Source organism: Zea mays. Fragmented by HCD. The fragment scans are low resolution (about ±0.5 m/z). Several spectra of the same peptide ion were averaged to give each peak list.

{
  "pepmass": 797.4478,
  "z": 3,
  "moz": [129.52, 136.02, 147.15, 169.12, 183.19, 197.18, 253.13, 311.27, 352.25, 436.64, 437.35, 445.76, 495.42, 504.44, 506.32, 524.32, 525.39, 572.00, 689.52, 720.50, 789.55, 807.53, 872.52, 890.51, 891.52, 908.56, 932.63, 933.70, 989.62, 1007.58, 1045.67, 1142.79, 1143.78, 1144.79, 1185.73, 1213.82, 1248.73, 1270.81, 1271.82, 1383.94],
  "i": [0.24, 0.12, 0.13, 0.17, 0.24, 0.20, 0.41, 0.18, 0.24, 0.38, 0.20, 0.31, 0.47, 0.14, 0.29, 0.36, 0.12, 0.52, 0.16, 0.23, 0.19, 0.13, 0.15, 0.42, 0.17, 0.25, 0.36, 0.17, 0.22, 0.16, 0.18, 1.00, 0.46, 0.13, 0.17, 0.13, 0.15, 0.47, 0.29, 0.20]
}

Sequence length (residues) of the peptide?
24 amino acid residues.

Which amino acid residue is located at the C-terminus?
Lysine, i.e. K.

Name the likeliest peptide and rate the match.
DHVTAPVSTVLGAPLGSVAETIKK - 0.99

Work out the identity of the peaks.
mz,ion
147.15,y1
689.52,y6
932.63,y9
1045.67,y10
1142.79,y11
572.00,y11++
1213.82,y12
1270.81,y13
1383.94,y14
495.42,y15+++
253.13,b2
352.25,b3
524.32,b5
311.27,b6++
720.50,b7
807.53,b8
908.56,b9
1007.58,b10
504.44,b10++
1248.73,b13
506.32,b5-H2O
789.55,b8-H2O
890.51,b9-H2O
989.62,b10-H2O
525.39,b5 isotope
891.52,b9-H2O isotope
933.70,y9 isotope
1143.78,y11 isotope
1271.82,y13 isotope

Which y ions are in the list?
y1, y6, y9, y10, y11, y12, y13, y14 and y15.